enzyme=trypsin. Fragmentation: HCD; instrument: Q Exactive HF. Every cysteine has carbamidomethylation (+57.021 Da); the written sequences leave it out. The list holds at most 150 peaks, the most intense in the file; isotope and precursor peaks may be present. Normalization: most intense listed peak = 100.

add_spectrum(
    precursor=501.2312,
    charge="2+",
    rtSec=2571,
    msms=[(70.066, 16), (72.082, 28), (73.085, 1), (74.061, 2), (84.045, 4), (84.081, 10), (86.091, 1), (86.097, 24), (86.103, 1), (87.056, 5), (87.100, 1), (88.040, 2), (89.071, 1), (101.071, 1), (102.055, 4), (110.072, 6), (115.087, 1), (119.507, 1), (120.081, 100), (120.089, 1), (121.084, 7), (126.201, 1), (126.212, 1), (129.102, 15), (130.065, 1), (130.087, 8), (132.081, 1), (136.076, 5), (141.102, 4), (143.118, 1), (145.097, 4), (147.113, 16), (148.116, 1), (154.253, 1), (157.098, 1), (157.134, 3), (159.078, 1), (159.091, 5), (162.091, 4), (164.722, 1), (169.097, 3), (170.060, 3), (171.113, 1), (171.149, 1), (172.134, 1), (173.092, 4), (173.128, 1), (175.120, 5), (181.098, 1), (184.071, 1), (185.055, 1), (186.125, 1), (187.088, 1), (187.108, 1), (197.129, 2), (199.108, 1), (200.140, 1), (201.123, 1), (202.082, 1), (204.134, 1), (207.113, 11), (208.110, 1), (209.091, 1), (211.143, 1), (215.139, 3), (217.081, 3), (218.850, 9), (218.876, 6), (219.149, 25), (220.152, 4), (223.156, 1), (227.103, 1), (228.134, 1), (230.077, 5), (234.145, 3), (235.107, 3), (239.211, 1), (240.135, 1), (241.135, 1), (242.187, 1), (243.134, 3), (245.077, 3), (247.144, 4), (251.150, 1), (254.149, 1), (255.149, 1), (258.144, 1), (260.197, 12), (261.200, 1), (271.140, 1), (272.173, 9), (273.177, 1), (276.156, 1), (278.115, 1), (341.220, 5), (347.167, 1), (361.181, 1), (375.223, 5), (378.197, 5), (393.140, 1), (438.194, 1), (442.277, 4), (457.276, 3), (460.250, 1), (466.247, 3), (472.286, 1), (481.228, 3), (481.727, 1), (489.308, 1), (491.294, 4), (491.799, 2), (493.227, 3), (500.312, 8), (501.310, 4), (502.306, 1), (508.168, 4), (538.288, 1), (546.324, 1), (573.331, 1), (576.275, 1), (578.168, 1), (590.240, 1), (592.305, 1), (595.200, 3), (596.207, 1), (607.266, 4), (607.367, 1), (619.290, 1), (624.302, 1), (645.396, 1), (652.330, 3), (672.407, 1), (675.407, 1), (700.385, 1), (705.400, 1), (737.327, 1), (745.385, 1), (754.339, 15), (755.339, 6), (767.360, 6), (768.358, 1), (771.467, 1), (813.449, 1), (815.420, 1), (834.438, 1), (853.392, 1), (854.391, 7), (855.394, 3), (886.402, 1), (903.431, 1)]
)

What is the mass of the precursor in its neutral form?
Mass (neutral) 1000.448 Da, computed as (m/z − 1.00728) × 2.

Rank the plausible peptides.
FSDNYDIK
Match probability: 99%
Close rivals: none close

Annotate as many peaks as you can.
y1 +K 147.113
y2 +I 260.197
y3 +D 375.223
y4 +Y 538.288
y5 +N 652.330
y6 +D 767.360
y7 +S 854.391
b2 +FS 235.107
y1-H2O 129.102
y1-NH3 130.087
y2-H2O 242.187
a2 207.113
DN-CO internal 202.082
DN internal 230.077
NY internal 278.115
DNY internal 393.140
DNYD internal 508.168
K-NH3 immonium 84.081
L/I immonium 86.097
N immonium 87.056
D immonium 88.040
F immonium 120.081
Y immonium 136.076
L/I immonium+i 87.100
F immonium+i 121.084
y1+i 148.116
y2+i 261.200
y6+i 768.358
y7+i 855.394